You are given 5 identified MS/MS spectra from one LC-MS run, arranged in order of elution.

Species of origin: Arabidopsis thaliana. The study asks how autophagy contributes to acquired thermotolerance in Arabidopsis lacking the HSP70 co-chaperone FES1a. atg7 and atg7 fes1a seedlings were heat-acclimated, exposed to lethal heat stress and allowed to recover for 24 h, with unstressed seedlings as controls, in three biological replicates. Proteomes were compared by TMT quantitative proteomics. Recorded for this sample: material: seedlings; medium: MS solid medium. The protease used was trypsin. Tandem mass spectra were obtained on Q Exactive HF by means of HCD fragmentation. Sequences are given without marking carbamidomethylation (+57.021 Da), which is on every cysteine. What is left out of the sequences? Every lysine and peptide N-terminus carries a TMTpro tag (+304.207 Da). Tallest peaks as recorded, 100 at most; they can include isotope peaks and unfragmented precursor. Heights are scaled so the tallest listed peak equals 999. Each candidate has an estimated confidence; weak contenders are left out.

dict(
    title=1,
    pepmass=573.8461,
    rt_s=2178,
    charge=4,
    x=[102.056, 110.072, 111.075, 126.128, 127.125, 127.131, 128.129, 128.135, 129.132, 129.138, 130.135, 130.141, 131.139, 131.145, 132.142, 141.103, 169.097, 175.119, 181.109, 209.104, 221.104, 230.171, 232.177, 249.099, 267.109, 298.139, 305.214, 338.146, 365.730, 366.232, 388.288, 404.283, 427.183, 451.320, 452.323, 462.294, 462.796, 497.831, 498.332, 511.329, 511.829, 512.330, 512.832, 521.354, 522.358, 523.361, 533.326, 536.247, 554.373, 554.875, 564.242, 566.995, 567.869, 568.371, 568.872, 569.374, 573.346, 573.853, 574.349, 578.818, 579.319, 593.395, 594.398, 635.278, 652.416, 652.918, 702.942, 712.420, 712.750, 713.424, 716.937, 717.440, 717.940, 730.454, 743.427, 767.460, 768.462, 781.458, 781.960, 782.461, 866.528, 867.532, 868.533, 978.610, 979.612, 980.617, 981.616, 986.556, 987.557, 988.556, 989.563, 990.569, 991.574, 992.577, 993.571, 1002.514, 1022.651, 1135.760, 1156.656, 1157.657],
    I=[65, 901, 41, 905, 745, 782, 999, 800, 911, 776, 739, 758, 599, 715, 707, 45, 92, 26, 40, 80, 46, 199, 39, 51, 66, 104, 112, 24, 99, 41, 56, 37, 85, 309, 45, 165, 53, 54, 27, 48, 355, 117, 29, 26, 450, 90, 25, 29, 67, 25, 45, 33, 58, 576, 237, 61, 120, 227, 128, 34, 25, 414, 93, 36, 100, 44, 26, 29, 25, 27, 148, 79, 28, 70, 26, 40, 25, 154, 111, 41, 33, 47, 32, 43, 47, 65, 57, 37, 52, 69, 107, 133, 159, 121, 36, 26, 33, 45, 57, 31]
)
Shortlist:
1) GKEVIPAEEHAAK isolated at M+1, very strong
Peak assignments:
E immonium	102.06
H immonium	110.07
H immonium isotope	111.08
tag reporter	126.13
tag reporter	127.13
tag reporter	127.13
tag reporter	128.13
tag reporter	128.14
tag reporter	129.13
tag reporter	129.14
tag reporter	130.14
tag reporter	130.14
tag reporter	131.14
tag reporter	131.15
tag reporter	132.14
int(PA-28)	141.10
int(PA)	169.10
int(HA-28)	181.11
int(HA)	209.10
int(EH-18)	249.10
int(EH)	267.11
int(PAE)	298.14
intact tag	305.21
int(EHA)	338.15
y4^2	365.73
y4^2 isotope	366.23
int(PAEE)	427.18
y1	451.32
y1 isotope	452.32
b3^2	462.29
b3^2 isotope	462.80
b4^2	511.83
b4^2 isotope	512.33
b4^2 2nd isotope	512.83
y2	522.36
y2 isotope	523.36
int(PAEEH)	564.24
b10^3	567.00
b5^2	568.37
b5^2 isotope	568.87
b5^2 2nd isotope	569.37
y8^2	578.82
y8^2 isotope	579.32
y3	593.40
y3 isotope	594.40
int(PAEEHA)	635.28
b7^2	652.42
b7^2 isotope	652.92
b8^2	716.94
b8^2 isotope	717.44
b8^2 2nd isotope	717.94
y4	730.45
b9^2	781.46
b9^2 isotope	781.96
b9^2 2nd isotope	782.46
b4	1022.65

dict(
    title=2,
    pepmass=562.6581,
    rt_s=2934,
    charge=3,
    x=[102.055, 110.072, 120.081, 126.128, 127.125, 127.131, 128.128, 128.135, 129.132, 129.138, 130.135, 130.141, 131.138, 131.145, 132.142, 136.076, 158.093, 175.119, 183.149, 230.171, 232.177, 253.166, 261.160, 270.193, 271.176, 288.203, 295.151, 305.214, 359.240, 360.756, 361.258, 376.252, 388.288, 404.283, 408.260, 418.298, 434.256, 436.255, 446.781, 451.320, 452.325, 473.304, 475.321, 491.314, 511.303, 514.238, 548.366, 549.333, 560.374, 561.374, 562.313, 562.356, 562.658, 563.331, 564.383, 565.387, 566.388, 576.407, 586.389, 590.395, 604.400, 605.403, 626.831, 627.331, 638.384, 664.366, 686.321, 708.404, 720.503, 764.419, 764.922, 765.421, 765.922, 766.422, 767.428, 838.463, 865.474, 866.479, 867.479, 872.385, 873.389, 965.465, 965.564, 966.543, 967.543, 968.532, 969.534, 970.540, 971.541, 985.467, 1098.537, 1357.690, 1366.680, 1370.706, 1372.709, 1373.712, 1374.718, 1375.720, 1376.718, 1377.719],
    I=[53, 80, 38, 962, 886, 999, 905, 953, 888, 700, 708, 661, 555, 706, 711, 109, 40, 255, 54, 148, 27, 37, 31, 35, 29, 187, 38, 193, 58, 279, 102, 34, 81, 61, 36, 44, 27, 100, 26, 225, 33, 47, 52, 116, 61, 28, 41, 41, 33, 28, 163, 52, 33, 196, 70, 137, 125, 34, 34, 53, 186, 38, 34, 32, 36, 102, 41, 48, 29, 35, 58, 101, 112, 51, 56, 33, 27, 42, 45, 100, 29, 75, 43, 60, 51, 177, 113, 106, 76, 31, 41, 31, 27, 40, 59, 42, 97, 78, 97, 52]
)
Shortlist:
1) MIDEGDLRK isolated at M+1, very strong
Peak assignments:
E immonium	102.06
tag reporter	126.13
tag reporter	127.13
tag reporter	127.13
tag reporter	128.13
tag reporter	128.14
tag reporter	129.13
tag reporter	129.14
tag reporter	130.14
tag reporter	130.14
tag reporter	131.14
tag reporter	131.15
tag reporter	132.14
intact tag	305.21
y3^2	360.76
y3^2 isotope	361.26
a1	408.26
b1	436.26
y5^2	446.78
y1	451.32
y1 isotope	452.33
y6^2	511.30
b2	549.33
y2-17	590.40
b3	664.37
y3	720.50
b6	965.47

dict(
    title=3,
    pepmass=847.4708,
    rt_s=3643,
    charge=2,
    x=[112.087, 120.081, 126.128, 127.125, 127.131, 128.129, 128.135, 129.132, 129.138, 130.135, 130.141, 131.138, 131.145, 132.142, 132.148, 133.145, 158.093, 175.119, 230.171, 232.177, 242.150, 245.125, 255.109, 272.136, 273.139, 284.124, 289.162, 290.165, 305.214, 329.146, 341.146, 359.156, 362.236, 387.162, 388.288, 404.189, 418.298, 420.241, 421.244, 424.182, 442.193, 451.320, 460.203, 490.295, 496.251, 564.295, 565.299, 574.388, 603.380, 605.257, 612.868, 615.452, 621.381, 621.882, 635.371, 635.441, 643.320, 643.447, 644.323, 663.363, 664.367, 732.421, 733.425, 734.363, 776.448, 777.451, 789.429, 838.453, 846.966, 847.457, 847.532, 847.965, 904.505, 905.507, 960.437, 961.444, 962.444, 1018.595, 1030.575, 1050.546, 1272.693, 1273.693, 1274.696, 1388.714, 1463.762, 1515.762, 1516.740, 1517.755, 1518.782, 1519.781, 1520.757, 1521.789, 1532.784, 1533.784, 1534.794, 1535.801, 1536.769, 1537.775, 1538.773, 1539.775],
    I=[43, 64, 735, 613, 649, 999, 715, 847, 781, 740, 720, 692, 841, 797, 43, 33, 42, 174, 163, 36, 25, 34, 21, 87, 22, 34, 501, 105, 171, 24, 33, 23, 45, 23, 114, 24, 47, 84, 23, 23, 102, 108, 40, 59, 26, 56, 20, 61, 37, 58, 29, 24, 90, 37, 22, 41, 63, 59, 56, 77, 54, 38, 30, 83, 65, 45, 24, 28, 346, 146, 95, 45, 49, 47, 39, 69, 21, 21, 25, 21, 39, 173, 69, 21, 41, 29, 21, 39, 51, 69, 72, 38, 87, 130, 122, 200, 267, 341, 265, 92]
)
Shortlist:
1) DGSVLQLTAVDNR isolated at M+2, very strong
Peak assignments:
R-17 immonium	112.09
tag reporter	126.13
tag reporter	127.13
tag reporter	127.13
tag reporter	128.13
tag reporter	128.14
tag reporter	129.13
tag reporter	129.14
tag reporter	130.14
tag reporter	130.14
tag reporter	131.14
tag reporter	131.15
tag reporter	132.14
tag reporter	132.15
tag reporter	133.15
y1-17	158.09
y1	175.12
y2-17	272.14
y2-17 isotope	273.14
y2	289.16
y2 isotope	290.17
intact tag	305.21
int(VDN)	329.15
y3-17	387.16
y3	404.19
b1	420.24
b1 isotope	421.24
b3	564.30
b3 isotope	565.30
a4	635.37
b4	663.36
b4 isotope	664.37
b5	776.45
b5 isotope	777.45
b6	904.51
b6 isotope	905.51
y12	1272.69
y12 isotope	1273.69
y12 2nd isotope	1274.70

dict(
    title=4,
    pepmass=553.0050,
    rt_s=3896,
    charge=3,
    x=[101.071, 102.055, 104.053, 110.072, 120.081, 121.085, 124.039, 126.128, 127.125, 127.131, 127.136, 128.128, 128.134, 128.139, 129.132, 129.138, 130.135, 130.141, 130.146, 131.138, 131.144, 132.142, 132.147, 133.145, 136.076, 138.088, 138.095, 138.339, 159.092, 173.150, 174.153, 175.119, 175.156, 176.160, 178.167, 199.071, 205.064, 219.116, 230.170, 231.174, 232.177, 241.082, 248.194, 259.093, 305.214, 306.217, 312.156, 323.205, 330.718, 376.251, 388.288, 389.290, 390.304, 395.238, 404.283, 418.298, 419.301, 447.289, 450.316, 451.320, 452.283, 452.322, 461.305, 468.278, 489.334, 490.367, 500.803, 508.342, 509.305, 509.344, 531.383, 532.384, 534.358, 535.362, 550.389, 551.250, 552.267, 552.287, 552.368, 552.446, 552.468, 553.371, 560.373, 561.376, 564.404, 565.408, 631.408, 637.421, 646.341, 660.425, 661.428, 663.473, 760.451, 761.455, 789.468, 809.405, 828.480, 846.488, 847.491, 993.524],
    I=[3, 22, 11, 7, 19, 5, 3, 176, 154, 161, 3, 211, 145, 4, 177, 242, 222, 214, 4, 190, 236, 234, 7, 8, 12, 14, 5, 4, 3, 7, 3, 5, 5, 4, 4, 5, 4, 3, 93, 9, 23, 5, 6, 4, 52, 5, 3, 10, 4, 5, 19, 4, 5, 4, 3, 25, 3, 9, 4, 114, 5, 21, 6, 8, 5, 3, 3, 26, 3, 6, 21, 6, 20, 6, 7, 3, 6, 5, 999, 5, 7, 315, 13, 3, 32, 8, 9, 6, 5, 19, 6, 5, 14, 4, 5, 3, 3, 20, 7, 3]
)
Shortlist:
1) LIEEGM[+15.9949]VLK isolated at M+1, very strong
Peak assignments:
E immonium	102.06
M immonium	104.05
tag reporter	126.13
tag reporter	127.13
tag reporter	127.13
tag reporter	127.14
tag reporter	128.13
tag reporter	128.13
tag reporter	128.14
tag reporter	129.13
tag reporter	129.14
tag reporter	130.14
tag reporter	130.14
tag reporter	130.15
tag reporter	131.14
tag reporter	131.14
tag reporter	132.14
tag reporter	132.15
tag reporter	133.15
intact tag	305.21
intact tag isotope	306.22
a1	390.30
b1	418.30
b1 isotope	419.30
y1	451.32
y1 isotope	452.32
b2	531.38
b2 isotope	532.38
y2	564.40
y2 isotope	565.41
b3	660.43
b3 isotope	661.43
y3	663.47
b4	789.47
b5-18	828.48
b5	846.49
b5 isotope	847.49
b6	993.52

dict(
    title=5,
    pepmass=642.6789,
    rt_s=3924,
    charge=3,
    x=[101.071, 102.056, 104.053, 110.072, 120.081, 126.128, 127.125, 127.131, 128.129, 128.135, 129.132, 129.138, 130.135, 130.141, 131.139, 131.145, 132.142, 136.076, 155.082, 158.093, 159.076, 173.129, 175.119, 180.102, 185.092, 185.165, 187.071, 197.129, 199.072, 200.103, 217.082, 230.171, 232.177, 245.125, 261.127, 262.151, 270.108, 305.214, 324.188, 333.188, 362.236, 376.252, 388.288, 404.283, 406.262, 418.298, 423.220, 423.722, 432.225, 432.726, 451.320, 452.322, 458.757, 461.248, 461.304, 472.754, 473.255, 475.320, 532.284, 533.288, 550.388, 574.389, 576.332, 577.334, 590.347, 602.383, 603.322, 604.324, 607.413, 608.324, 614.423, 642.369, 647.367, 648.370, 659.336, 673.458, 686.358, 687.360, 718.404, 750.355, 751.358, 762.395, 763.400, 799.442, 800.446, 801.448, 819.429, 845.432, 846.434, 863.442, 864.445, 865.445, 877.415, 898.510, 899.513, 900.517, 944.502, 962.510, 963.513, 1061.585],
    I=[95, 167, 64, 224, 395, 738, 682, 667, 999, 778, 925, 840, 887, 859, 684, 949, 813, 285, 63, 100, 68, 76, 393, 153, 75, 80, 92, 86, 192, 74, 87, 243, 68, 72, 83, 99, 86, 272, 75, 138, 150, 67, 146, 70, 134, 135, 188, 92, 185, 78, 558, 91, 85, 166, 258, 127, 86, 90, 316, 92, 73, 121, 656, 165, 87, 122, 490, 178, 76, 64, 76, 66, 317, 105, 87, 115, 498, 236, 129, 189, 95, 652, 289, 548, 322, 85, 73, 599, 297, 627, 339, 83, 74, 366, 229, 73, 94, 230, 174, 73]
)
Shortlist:
1) GVDADTVVLM[+15.9949]AAQASR isolated at M+2, very strong
Peak assignments:
Q immonium	101.07
M immonium	104.05
tag reporter	126.13
tag reporter	127.13
tag reporter	127.13
tag reporter	128.13
tag reporter	128.14
tag reporter	129.13
tag reporter	129.14
tag reporter	130.14
tag reporter	130.14
tag reporter	131.14
tag reporter	131.15
tag reporter	132.14
y1-17	158.09
int(AS)	159.08
y1	175.12
int(DA)	187.07
int(DT-18)	199.07
int(AQ)	200.10
int(DT)	217.08
y2-17	245.13
int(LM[+15.9949])	261.13
y2	262.15
intact tag	305.21
y3	333.19
b1	362.24
y8-18^2	423.22
y8-18^2 isotope	423.72
y8^2	432.23
y8^2 isotope	432.73
y4	461.25
b2	461.30
y9-18^2	472.75
y9-18^2 isotope	473.26
y5	532.28
y5 isotope	533.29
b3	576.33
b3 isotope	577.33
y6	603.32
y6 isotope	604.32
b4	647.37
b4 isotope	648.37
y7-64	686.36
y7-64 isotope	687.36
y7	750.36
y7 isotope	751.36
b5	762.40
b5 isotope	763.40
y8-64	799.44
y8-64 isotope	800.45
y8-64 2nd isotope	801.45
b6-18	845.43
b6-18 isotope	846.43
b6	863.44
b6 isotope	864.45
b6 2nd isotope	865.45
y9-64	898.51
y9-64 isotope	899.51
y9-64 2nd isotope	900.52
b7-18	944.50
b7	962.51
b7 isotope	963.51
b8	1061.59